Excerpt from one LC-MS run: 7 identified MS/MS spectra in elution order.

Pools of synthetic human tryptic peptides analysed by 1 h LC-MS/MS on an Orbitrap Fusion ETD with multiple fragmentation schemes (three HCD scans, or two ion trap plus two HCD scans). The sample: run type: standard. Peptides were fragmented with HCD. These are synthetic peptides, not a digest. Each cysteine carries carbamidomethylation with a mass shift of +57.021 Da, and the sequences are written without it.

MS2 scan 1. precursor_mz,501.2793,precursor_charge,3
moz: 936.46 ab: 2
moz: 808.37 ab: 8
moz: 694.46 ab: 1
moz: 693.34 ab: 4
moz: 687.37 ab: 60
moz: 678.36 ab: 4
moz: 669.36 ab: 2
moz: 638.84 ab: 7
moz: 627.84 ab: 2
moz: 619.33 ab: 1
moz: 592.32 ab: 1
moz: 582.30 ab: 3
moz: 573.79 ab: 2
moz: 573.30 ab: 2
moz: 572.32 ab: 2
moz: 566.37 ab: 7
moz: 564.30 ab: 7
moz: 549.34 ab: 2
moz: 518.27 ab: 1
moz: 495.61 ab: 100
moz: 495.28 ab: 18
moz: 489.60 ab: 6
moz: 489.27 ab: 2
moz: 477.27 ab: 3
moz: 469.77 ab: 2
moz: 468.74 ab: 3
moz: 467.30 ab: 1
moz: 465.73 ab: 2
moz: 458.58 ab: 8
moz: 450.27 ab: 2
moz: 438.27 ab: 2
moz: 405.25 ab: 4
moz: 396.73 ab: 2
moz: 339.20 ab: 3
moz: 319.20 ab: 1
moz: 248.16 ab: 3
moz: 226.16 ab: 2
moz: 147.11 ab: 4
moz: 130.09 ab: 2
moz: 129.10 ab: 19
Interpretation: KPLQVKDESSAATK (prob. 0.99)
PTMs: none; Monoisotopic mass: 1500.8148 Da; Error: +0.9 ppm; Share of listed intensity explained: 96%; Bond coverage: 12 of 13; Measured neutral mass: 1500.816 Da; Residues the ladder does not order: S10-A11
Identified fragments:
moz: 936.46 ab: 2 assignment: y9
moz: 808.37 ab: 8 assignment: y8
moz: 694.46 ab: 1 assignment: b6
moz: 693.34 ab: 4 assignment: y7
moz: 687.37 ab: 60 assignment: y13(2+)
moz: 678.36 ab: 4 assignment: b13(2+)
moz: 669.36 ab: 2 assignment: b13-18(2+)
moz: 638.84 ab: 7 assignment: y12(2+)
moz: 627.84 ab: 2 assignment: b12(2+)
moz: 619.33 ab: 1 assignment: b12-17(2+)
moz: 592.32 ab: 1 assignment: b11(2+)
moz: 582.30 ab: 3 assignment: y11(2+)
moz: 573.79 ab: 2 assignment: y11-17(2+)
moz: 573.30 ab: 2 assignment: y11-18(2+)
moz: 572.32 ab: 2 assignment: unassigned
moz: 566.37 ab: 7 assignment: b5
moz: 564.30 ab: 7 assignment: y6
moz: 549.34 ab: 2 assignment: b5-17
moz: 518.27 ab: 1 assignment: y10(2+)
moz: 495.61 ab: 100 assignment: precursor-17(3+)
moz: 495.28 ab: 18 assignment: precursor-18(3+)
moz: 489.60 ab: 6 assignment: unassigned
moz: 489.27 ab: 2 assignment: unassigned
moz: 477.27 ab: 3 assignment: y5
moz: 469.77 ab: 2 assignment: b8(2+)
moz: 468.74 ab: 3 assignment: y9(2+)
moz: 467.30 ab: 1 assignment: b4
moz: 465.73 ab: 2 assignment: unassigned
moz: 458.58 ab: 8 assignment: y13(3+)
moz: 450.27 ab: 2 assignment: b4-17
moz: 438.27 ab: 2 assignment: int. PLQV
moz: 405.25 ab: 4 assignment: b7(2+)
moz: 396.73 ab: 2 assignment: b7-17(2+)
moz: 339.20 ab: 3 assignment: int. PLQ
moz: 319.20 ab: 1 assignment: y3
moz: 248.16 ab: 3 assignment: y2
moz: 226.16 ab: 2 assignment: b2
moz: 147.11 ab: 4 assignment: y1
moz: 130.09 ab: 2 assignment: y1-17
moz: 129.10 ab: 19 assignment: y1-18

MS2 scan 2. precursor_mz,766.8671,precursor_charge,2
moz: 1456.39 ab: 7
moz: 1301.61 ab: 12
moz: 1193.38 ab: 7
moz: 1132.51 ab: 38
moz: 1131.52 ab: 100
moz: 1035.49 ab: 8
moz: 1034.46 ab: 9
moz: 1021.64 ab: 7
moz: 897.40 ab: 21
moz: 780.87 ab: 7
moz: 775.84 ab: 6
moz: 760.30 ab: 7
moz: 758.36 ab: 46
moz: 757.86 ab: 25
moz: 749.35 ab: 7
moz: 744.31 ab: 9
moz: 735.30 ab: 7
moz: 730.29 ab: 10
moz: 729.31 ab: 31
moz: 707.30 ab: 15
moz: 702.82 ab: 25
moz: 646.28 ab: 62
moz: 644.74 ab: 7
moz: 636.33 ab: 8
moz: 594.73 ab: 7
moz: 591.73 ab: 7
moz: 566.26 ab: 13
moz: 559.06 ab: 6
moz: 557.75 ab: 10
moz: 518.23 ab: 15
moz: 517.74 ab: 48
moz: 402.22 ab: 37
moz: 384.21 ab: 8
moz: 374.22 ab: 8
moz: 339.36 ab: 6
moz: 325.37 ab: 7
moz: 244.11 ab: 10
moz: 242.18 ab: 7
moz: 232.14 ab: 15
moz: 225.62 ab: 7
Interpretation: KLCPHGSGYTAEGR (prob. 0.90)
PTMs: only the fixed ones; Monoisotopic mass: 1531.7202 Da; Error: -0.3 ppm; Share of listed intensity explained: 66%; Bond coverage: 6 of 13; Measured neutral mass: 1531.720 Da; Residues the ladder does not order: G6-E12, G13-R14
Identified fragments:
moz: 1456.39 ab: 7 assignment: unassigned
moz: 1301.61 ab: 12 assignment: b12
moz: 1193.38 ab: 7 assignment: unassigned
moz: 1132.51 ab: 38 assignment: unassigned
moz: 1131.52 ab: 100 assignment: y11
moz: 1035.49 ab: 8 assignment: unassigned
moz: 1034.46 ab: 9 assignment: y10
moz: 1021.64 ab: 7 assignment: unassigned
moz: 897.40 ab: 21 assignment: y9
moz: 780.87 ab: 7 assignment: unassigned
moz: 775.84 ab: 6 assignment: unassigned
moz: 760.30 ab: 7 assignment: unassigned
moz: 758.36 ab: 46 assignment: precursor-17(2+)
moz: 757.86 ab: 25 assignment: precursor-18(2+)
moz: 749.35 ab: 7 assignment: unassigned
moz: 744.31 ab: 9 assignment: unassigned
moz: 735.30 ab: 7 assignment: unassigned
moz: 730.29 ab: 10 assignment: unassigned
moz: 729.31 ab: 31 assignment: unassigned
moz: 707.30 ab: 15 assignment: unassigned
moz: 702.82 ab: 25 assignment: y13(2+)
moz: 646.28 ab: 62 assignment: y12(2+)
moz: 644.74 ab: 7 assignment: unassigned
moz: 636.33 ab: 8 assignment: b5
moz: 594.73 ab: 7 assignment: unassigned
moz: 591.73 ab: 7 assignment: unassigned
moz: 566.26 ab: 13 assignment: y11(2+)
moz: 559.06 ab: 6 assignment: unassigned
moz: 557.75 ab: 10 assignment: y11-17(2+)
moz: 518.23 ab: 15 assignment: unassigned
moz: 517.74 ab: 48 assignment: y10(2+)
moz: 402.22 ab: 37 assignment: b3
moz: 384.21 ab: 8 assignment: b3-18
moz: 374.22 ab: 8 assignment: a3
moz: 339.36 ab: 6 assignment: unassigned
moz: 325.37 ab: 7 assignment: unassigned
moz: 244.11 ab: 10 assignment: unassigned
moz: 242.18 ab: 7 assignment: b2
moz: 232.14 ab: 15 assignment: y2
moz: 225.62 ab: 7 assignment: unassigned

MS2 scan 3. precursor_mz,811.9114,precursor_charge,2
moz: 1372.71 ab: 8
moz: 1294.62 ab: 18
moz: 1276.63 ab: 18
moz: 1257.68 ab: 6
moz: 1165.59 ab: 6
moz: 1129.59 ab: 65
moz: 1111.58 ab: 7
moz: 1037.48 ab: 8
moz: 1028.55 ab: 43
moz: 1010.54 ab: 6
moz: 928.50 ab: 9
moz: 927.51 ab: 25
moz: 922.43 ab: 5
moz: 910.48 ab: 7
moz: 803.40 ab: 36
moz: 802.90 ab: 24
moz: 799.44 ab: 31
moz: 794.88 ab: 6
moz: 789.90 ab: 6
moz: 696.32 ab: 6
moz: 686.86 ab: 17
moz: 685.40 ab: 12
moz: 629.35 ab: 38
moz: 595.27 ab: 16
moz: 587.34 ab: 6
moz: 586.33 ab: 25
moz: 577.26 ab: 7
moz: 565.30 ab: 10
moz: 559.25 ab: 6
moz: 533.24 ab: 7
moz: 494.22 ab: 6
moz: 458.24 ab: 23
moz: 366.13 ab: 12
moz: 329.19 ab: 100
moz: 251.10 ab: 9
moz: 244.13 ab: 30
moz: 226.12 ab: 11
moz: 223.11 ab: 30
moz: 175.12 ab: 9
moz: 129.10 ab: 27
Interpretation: SYDKTTQNVKEPGR (prob. 0.99)
PTMs: none; Monoisotopic mass: 1621.8060 Da; Error: +1.4 ppm; Share of listed intensity explained: 89%; Bond coverage: 11 of 13; Measured neutral mass: 1621.808 Da; Residues the ladder does not order: S1-Y2, P12-G13
Identified fragments:
moz: 1372.71 ab: 8 assignment: y12
moz: 1294.62 ab: 18 assignment: b11
moz: 1276.63 ab: 18 assignment: b11-18
moz: 1257.68 ab: 6 assignment: y11
moz: 1165.59 ab: 6 assignment: b10
moz: 1129.59 ab: 65 assignment: y10
moz: 1111.58 ab: 7 assignment: y10-18
moz: 1037.48 ab: 8 assignment: b9
moz: 1028.55 ab: 43 assignment: y9
moz: 1010.54 ab: 6 assignment: y9-18
moz: 928.50 ab: 9 assignment: unassigned
moz: 927.51 ab: 25 assignment: y8
moz: 922.43 ab: 5 assignment: unassigned
moz: 910.48 ab: 7 assignment: y8-17
moz: 803.40 ab: 36 assignment: precursor-17(2+)
moz: 802.90 ab: 24 assignment: precursor-18(2+)
moz: 799.44 ab: 31 assignment: y7
moz: 794.88 ab: 6 assignment: unassigned
moz: 789.90 ab: 6 assignment: unassigned
moz: 696.32 ab: 6 assignment: b6
moz: 686.86 ab: 17 assignment: y12(2+)
moz: 685.40 ab: 12 assignment: y6
moz: 629.35 ab: 38 assignment: y11(2+)
moz: 595.27 ab: 16 assignment: b5
moz: 587.34 ab: 6 assignment: unassigned
moz: 586.33 ab: 25 assignment: y5
moz: 577.26 ab: 7 assignment: b5-18
moz: 565.30 ab: 10 assignment: y10(2+)
moz: 559.25 ab: 6 assignment: unassigned
moz: 533.24 ab: 7 assignment: unassigned
moz: 494.22 ab: 6 assignment: b4
moz: 458.24 ab: 23 assignment: y4
moz: 366.13 ab: 12 assignment: b3
moz: 329.19 ab: 100 assignment: y3
moz: 251.10 ab: 9 assignment: b2
moz: 244.13 ab: 30 assignment: int. DK
moz: 226.12 ab: 11 assignment: unassigned
moz: 223.11 ab: 30 assignment: a2
moz: 175.12 ab: 9 assignment: y1
moz: 129.10 ab: 27 assignment: unassigned

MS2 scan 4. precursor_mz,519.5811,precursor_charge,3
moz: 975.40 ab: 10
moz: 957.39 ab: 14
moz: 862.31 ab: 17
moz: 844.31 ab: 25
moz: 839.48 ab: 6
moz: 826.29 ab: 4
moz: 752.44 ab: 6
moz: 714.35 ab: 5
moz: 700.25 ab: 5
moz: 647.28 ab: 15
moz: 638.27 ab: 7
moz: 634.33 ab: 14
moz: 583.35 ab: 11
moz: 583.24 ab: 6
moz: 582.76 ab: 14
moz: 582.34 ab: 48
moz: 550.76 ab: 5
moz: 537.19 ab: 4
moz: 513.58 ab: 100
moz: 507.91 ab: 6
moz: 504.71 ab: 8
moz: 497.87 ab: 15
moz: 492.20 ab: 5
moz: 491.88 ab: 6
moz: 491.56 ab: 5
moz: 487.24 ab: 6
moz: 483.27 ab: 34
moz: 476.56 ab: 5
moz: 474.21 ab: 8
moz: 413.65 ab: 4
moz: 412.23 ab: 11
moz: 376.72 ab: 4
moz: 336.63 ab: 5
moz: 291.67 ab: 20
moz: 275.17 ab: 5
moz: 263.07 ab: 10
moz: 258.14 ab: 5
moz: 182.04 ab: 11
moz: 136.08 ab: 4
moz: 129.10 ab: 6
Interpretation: ECGHAYSGIVAHQK (prob. 0.99)
PTMs: only the fixed ones; Monoisotopic mass: 1555.7202 Da; Error: +0.8 ppm; Share of listed intensity explained: 70%; Bond coverage: 9 of 13; Measured neutral mass: 1555.721 Da; Residues the ladder does not order: G3-Y6, Q13-K14
Identified fragments:
moz: 975.40 ab: 10 assignment: b9
moz: 957.39 ab: 14 assignment: b9-18
moz: 862.31 ab: 17 assignment: b8
moz: 844.31 ab: 25 assignment: b8-18
moz: 839.48 ab: 6 assignment: y8
moz: 826.29 ab: 4 assignment: unassigned
moz: 752.44 ab: 6 assignment: y7
moz: 714.35 ab: 5 assignment: y13(2+)
moz: 700.25 ab: 5 assignment: b6-18
moz: 647.28 ab: 15 assignment: unassigned
moz: 638.27 ab: 7 assignment: unassigned
moz: 634.33 ab: 14 assignment: y12(2+)
moz: 583.35 ab: 11 assignment: unassigned
moz: 583.24 ab: 6 assignment: unassigned
moz: 582.76 ab: 14 assignment: unassigned
moz: 582.34 ab: 48 assignment: y5
moz: 550.76 ab: 5 assignment: unassigned
moz: 537.19 ab: 4 assignment: b5-18
moz: 513.58 ab: 100 assignment: precursor-18(3+)
moz: 507.91 ab: 6 assignment: unassigned
moz: 504.71 ab: 8 assignment: unassigned
moz: 497.87 ab: 15 assignment: unassigned
moz: 492.20 ab: 5 assignment: unassigned
moz: 491.88 ab: 6 assignment: unassigned
moz: 491.56 ab: 5 assignment: unassigned
moz: 487.24 ab: 6 assignment: unassigned
moz: 483.27 ab: 34 assignment: y4
moz: 476.56 ab: 5 assignment: y13(3+)
moz: 474.21 ab: 8 assignment: unassigned
moz: 413.65 ab: 4 assignment: unassigned
moz: 412.23 ab: 11 assignment: y3
moz: 376.72 ab: 4 assignment: y7(2+)
moz: 336.63 ab: 5 assignment: unassigned
moz: 291.67 ab: 20 assignment: y5(2+)
moz: 275.17 ab: 5 assignment: y2
moz: 263.07 ab: 10 assignment: unassigned
moz: 258.14 ab: 5 assignment: y2-17
moz: 182.04 ab: 11 assignment: unassigned
moz: 136.08 ab: 4 assignment: Y immonium
moz: 129.10 ab: 6 assignment: y1-18

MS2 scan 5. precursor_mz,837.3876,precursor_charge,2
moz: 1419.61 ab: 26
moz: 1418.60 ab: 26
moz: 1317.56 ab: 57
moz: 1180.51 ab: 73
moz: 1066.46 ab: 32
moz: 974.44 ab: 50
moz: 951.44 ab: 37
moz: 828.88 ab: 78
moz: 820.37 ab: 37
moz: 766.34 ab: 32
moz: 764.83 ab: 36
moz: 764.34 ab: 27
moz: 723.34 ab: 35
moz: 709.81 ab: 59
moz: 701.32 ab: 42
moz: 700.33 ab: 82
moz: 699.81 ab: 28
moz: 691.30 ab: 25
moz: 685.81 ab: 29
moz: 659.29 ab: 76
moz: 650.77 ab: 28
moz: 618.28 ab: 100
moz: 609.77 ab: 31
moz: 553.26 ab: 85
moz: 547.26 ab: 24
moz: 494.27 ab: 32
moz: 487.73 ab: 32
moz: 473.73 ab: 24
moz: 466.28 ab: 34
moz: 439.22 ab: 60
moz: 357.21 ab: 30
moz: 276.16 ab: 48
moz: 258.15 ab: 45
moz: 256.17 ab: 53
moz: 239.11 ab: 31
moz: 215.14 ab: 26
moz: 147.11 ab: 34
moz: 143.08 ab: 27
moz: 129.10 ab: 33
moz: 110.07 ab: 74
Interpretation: AALTHNDNHFNYEK (prob. 0.99)
PTMs: none; Monoisotopic mass: 1672.7594 Da; Error: +0.8 ppm; Share of listed intensity explained: 93%; Bond coverage: 11 of 13; Measured neutral mass: 1672.761 Da; Residues the ladder does not order: N8-H9
Identified fragments:
moz: 1419.61 ab: 26 assignment: y11 iso1
moz: 1418.60 ab: 26 assignment: y11
moz: 1317.56 ab: 57 assignment: y10
moz: 1180.51 ab: 73 assignment: y9
moz: 1066.46 ab: 32 assignment: y8
moz: 974.44 ab: 50 assignment: b9
moz: 951.44 ab: 37 assignment: y7
moz: 828.88 ab: 78 assignment: precursor-17(2+)
moz: 820.37 ab: 37 assignment: b8-17
moz: 766.34 ab: 32 assignment: y12(2+)
moz: 764.83 ab: 36 assignment: b13(2+) iso1
moz: 764.34 ab: 27 assignment: b13(2+)
moz: 723.34 ab: 35 assignment: b7
moz: 709.81 ab: 59 assignment: y11(2+)
moz: 701.32 ab: 42 assignment: unassigned
moz: 700.33 ab: 82 assignment: y5
moz: 699.81 ab: 28 assignment: b12(2+)
moz: 691.30 ab: 25 assignment: b12-17(2+)
moz: 685.81 ab: 29 assignment: unassigned
moz: 659.29 ab: 76 assignment: y10(2+)
moz: 650.77 ab: 28 assignment: y10-17(2+)
moz: 618.28 ab: 100 assignment: b11(2+)
moz: 609.77 ab: 31 assignment: b11-17(2+)
moz: 553.26 ab: 85 assignment: y4
moz: 547.26 ab: 24 assignment: unassigned
moz: 494.27 ab: 32 assignment: b5
moz: 487.73 ab: 32 assignment: b9(2+)
moz: 473.73 ab: 24 assignment: unassigned
moz: 466.28 ab: 34 assignment: a5
moz: 439.22 ab: 60 assignment: y3
moz: 357.21 ab: 30 assignment: b4
moz: 276.16 ab: 48 assignment: y2
moz: 258.15 ab: 45 assignment: y2-18
moz: 256.17 ab: 53 assignment: b3
moz: 239.11 ab: 31 assignment: int. TH
moz: 215.14 ab: 26 assignment: int. LT
moz: 147.11 ab: 34 assignment: y1
moz: 143.08 ab: 27 assignment: b2
moz: 129.10 ab: 33 assignment: y1-18
moz: 110.07 ab: 74 assignment: H immonium

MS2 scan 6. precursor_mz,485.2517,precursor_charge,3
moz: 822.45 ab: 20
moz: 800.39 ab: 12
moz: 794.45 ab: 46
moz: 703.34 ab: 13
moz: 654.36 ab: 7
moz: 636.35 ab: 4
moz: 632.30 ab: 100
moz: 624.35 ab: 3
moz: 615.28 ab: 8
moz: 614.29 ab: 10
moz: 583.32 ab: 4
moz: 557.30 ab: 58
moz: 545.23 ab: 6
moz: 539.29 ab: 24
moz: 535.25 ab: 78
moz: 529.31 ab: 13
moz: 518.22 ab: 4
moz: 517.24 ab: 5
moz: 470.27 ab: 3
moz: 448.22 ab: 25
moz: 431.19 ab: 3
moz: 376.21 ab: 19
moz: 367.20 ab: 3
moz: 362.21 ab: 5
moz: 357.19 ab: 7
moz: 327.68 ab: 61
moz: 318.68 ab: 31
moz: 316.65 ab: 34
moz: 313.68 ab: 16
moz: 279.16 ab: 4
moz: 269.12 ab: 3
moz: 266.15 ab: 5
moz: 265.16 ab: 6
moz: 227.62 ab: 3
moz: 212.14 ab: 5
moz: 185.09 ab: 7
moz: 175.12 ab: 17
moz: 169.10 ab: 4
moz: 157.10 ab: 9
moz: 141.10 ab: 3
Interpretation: AERLSPPAPSGSER (prob. 0.99)
PTMs: none; Monoisotopic mass: 1452.7321 Da; Error: +0.8 ppm; Share of listed intensity explained: 93%; Bond coverage: 9 of 13; Measured neutral mass: 1452.733 Da; Residues the ladder does not order: A1-R3, G11-E13
Identified fragments:
moz: 822.45 ab: 20 assignment: b8
moz: 800.39 ab: 12 assignment: y8
moz: 794.45 ab: 46 assignment: a8
moz: 703.34 ab: 13 assignment: y7
moz: 654.36 ab: 7 assignment: b6
moz: 636.35 ab: 4 assignment: b6-18
moz: 632.30 ab: 100 assignment: y6
moz: 624.35 ab: 3 assignment: unassigned
moz: 615.28 ab: 8 assignment: y6-17
moz: 614.29 ab: 10 assignment: y6-18
moz: 583.32 ab: 4 assignment: unassigned
moz: 557.30 ab: 58 assignment: b5
moz: 545.23 ab: 6 assignment: unassigned
moz: 539.29 ab: 24 assignment: b5-18
moz: 535.25 ab: 78 assignment: y5
moz: 529.31 ab: 13 assignment: a5
moz: 518.22 ab: 4 assignment: y5-17
moz: 517.24 ab: 5 assignment: y5-18
moz: 470.27 ab: 3 assignment: b4
moz: 448.22 ab: 25 assignment: y4
moz: 431.19 ab: 3 assignment: y4-17
moz: 376.21 ab: 19 assignment: b7(2+)
moz: 367.20 ab: 3 assignment: b7-18(2+)
moz: 362.21 ab: 5 assignment: unassigned
moz: 357.19 ab: 7 assignment: b3
moz: 327.68 ab: 61 assignment: b6(2+)
moz: 318.68 ab: 31 assignment: b6-18(2+)
moz: 316.65 ab: 34 assignment: y6(2+)
moz: 313.68 ab: 16 assignment: unassigned
moz: 279.16 ab: 4 assignment: b5(2+)
moz: 269.12 ab: 3 assignment: unassigned
moz: 266.15 ab: 5 assignment: int. PPA
moz: 265.16 ab: 6 assignment: unassigned
moz: 227.62 ab: 3 assignment: unassigned
moz: 212.14 ab: 5 assignment: unassigned
moz: 185.09 ab: 7 assignment: int. SP
moz: 175.12 ab: 17 assignment: y1
moz: 169.10 ab: 4 assignment: int. PA
moz: 157.10 ab: 9 assignment: int. SP-28
moz: 141.10 ab: 3 assignment: int. PA-28

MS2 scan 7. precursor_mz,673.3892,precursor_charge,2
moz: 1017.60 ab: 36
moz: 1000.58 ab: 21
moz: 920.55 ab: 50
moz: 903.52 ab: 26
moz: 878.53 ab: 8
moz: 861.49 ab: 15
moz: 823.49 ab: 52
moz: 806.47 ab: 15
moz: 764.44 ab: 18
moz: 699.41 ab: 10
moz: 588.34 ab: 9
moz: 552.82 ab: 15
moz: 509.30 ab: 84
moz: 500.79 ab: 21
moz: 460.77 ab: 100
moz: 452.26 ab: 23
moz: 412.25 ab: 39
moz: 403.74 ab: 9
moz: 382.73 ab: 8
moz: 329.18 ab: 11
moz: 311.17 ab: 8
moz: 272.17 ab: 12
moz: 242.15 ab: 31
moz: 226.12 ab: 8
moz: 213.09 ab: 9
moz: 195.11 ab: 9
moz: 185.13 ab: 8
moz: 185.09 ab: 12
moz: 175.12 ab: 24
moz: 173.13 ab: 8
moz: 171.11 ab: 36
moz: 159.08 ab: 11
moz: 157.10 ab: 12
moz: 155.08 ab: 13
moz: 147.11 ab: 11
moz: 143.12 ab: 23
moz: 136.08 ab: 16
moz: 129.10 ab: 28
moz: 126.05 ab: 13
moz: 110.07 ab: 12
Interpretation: GLASPPPGGALRPR (prob. 0.99)
PTMs: none; Monoisotopic mass: 1344.7626 Da; Error: +0.9 ppm; Share of listed intensity explained: 79%; Bond coverage: 7 of 13; Measured neutral mass: 1344.764 Da; Residues the ladder does not order: G1-L2, P7-R12
Identified fragments:
moz: 1017.60 ab: 36 assignment: y10
moz: 1000.58 ab: 21 assignment: unassigned
moz: 920.55 ab: 50 assignment: y9
moz: 903.52 ab: 26 assignment: y9-17
moz: 878.53 ab: 8 assignment: unassigned
moz: 861.49 ab: 15 assignment: unassigned
moz: 823.49 ab: 52 assignment: y8
moz: 806.47 ab: 15 assignment: y8-17
moz: 764.44 ab: 18 assignment: unassigned
moz: 699.41 ab: 10 assignment: unassigned
moz: 588.34 ab: 9 assignment: y12(2+)
moz: 552.82 ab: 15 assignment: y11(2+)
moz: 509.30 ab: 84 assignment: y10(2+)
moz: 500.79 ab: 21 assignment: y10-17(2+)
moz: 460.77 ab: 100 assignment: y9(2+)
moz: 452.26 ab: 23 assignment: y9-17(2+)
moz: 412.25 ab: 39 assignment: y8(2+)
moz: 403.74 ab: 9 assignment: y8-17(2+)
moz: 382.73 ab: 8 assignment: unassigned
moz: 329.18 ab: 11 assignment: b4
moz: 311.17 ab: 8 assignment: b4-18
moz: 272.17 ab: 12 assignment: y2
moz: 242.15 ab: 31 assignment: b3
moz: 226.12 ab: 8 assignment: unassigned
moz: 213.09 ab: 9 assignment: unassigned
moz: 195.11 ab: 9 assignment: int. PP
moz: 185.13 ab: 8 assignment: int. LA
moz: 185.09 ab: 12 assignment: int. SP
moz: 175.12 ab: 24 assignment: y1
moz: 173.13 ab: 8 assignment: unassigned
moz: 171.11 ab: 36 assignment: b2
moz: 159.08 ab: 11 assignment: int. AS
moz: 157.10 ab: 12 assignment: int. SP-28
moz: 155.08 ab: 13 assignment: int. PG
moz: 147.11 ab: 11 assignment: unassigned
moz: 143.12 ab: 23 assignment: a2
moz: 136.08 ab: 16 assignment: unassigned
moz: 129.10 ab: 28 assignment: unassigned
moz: 126.05 ab: 13 assignment: unassigned
moz: 110.07 ab: 12 assignment: unassigned